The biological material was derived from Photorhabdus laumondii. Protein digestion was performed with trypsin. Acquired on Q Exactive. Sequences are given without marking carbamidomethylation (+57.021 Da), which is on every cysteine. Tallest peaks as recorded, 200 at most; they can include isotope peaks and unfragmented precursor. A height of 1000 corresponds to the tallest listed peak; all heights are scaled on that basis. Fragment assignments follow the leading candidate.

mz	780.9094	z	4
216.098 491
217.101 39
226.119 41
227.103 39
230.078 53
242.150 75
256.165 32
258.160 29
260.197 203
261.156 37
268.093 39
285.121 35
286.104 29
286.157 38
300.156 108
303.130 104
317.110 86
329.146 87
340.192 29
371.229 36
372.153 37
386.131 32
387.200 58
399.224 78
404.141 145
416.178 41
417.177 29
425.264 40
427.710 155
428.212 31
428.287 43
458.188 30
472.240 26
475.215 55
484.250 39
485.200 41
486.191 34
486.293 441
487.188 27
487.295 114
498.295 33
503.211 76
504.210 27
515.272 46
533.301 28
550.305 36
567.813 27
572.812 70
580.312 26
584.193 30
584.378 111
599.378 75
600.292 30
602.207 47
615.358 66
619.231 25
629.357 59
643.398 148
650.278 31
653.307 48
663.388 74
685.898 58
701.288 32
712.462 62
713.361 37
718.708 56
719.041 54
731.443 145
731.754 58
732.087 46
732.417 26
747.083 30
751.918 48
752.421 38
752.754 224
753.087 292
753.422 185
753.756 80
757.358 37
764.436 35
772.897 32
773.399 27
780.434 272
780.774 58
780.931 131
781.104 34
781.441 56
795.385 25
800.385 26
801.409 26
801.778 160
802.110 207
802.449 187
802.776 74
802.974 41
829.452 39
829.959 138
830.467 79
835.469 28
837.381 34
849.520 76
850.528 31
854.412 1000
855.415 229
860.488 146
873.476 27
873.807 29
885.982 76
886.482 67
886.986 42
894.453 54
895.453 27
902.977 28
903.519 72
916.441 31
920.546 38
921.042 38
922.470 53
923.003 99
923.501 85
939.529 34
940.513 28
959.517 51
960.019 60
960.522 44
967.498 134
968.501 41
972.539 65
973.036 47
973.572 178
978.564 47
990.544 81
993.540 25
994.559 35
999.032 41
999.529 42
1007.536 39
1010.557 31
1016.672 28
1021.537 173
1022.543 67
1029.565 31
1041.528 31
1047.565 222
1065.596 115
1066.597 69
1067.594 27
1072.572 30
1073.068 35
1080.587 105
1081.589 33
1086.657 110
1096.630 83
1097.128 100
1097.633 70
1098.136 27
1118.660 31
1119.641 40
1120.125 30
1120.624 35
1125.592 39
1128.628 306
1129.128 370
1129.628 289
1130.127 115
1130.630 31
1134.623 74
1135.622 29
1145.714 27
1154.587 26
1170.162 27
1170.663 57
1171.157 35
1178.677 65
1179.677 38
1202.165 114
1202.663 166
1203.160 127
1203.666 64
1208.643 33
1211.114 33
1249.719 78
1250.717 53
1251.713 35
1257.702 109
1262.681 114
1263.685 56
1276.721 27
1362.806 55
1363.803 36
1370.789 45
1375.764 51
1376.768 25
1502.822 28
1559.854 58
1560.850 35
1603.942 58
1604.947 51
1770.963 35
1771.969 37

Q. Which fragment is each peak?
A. 216.10 b2 | 486.29 y4 | 1129.13 y21^2+ isotope | 1128.63 y21^2+ | 753.09 y21^3+ isotope | 1129.63 y21^2+ 2nd isotope | 752.75 y21^3+ | 802.11 y22^3+ isotope | 260.20 y2 | 802.45 y22^3+ 2nd isotope | 753.42 y21^3+ 2nd isotope | 1202.66 y22^2+ isotope | 801.78 y22^3+ | 404.14 int(SSND) | 731.44 y13^2+ | 1203.16 y22^2+ 2nd isotope | 1065.60 y9 | 1130.13 y21^2+ 3rd isotope | 1202.17 y22^2+ | 487.30 y4 isotope | 303.13 b3 | 1097.13 y21-64^2+ isotope | 329.15 int(NDV) | 317.11 int(SND) | 1096.63 y21-64^2+ | 753.76 y21^3+ 3rd isotope | 1249.72 y11 | 849.52 y7 | 242.15 int(VAA) | 599.38 y5 | 802.78 y22^3+ 3rd isotope | 1097.63 y21-64^2+ 2nd isotope | 1066.60 y9 isotope | 1178.68 y10 | 1203.67 y22^2+ 3rd isotope | 712.46 y6 | 1603.94 y15 | 1170.66 y22-64^2+ isotope | 1362.81 y12 | 1250.72 y11 isotope | 1604.95 y15 isotope | 653.31 int(PTAM(+15.99)HV) | 978.56 y8 | 602.21 b6-17 | 416.18 int(SNDV) | 425.26 y7^2+ | 217.10 b2 isotope | 920.55 y17^2+ | 921.04 y17^2+ isotope | 1179.68 y10 isotope | 372.15 b4-18 | 1363.80 y12 isotope | 371.23 y3-18 | 1251.71 y11 2nd isotope | 285.12 b3-18 | 1171.16 y22-64^2+ 2nd isotope | 486.19 b5-18 | 850.53 y7 isotope | 417.18 int(QSSN) | 286.10 b3-17 | 340.19 int(IPE) | 533.30 y9^2+ | 1170.16 y22-64^2+ | 1098.14 y21-64^2+ 3rd isotope | 1067.59 y9 2nd isotope | 619.23 b6

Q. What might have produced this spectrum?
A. SQSSNDVFPTAM(+15.99)HVAAVIALSEHLIPELK - 0.99